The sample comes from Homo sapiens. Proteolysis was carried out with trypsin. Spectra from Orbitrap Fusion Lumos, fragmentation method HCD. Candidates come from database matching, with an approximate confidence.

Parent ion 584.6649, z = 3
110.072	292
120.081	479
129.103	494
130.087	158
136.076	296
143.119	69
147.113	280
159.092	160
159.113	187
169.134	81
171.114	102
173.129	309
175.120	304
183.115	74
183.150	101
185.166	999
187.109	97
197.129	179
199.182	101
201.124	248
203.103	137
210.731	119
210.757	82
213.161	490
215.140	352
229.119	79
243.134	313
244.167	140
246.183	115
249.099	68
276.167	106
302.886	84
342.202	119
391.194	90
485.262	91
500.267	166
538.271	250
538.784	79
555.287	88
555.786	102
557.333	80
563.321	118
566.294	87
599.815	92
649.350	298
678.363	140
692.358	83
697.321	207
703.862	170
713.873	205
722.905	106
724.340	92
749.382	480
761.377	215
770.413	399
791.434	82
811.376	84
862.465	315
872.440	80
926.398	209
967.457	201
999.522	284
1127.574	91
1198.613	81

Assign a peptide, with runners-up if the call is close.
LVLEVAQHLGESTVRT, probability 99%

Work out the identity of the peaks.
110.07 -> immonium H, 185.17 -> a2, 213.16 -> b2, 276.17 -> y2, 342.20 -> internal VLE, 500.27 -> y9(2+), 555.29 -> y10-H2O(2+), 555.79 -> y10-NH3(2+), 563.32 -> y5, 599.82 -> y11(2+), 649.35 -> y12(2+), 692.36 -> y6, 713.87 -> y13(2+), 749.38 -> y7, 770.41 -> y14(2+), 862.47 -> y8, 999.52 -> y9, 1127.57 -> y10, 1198.61 -> y11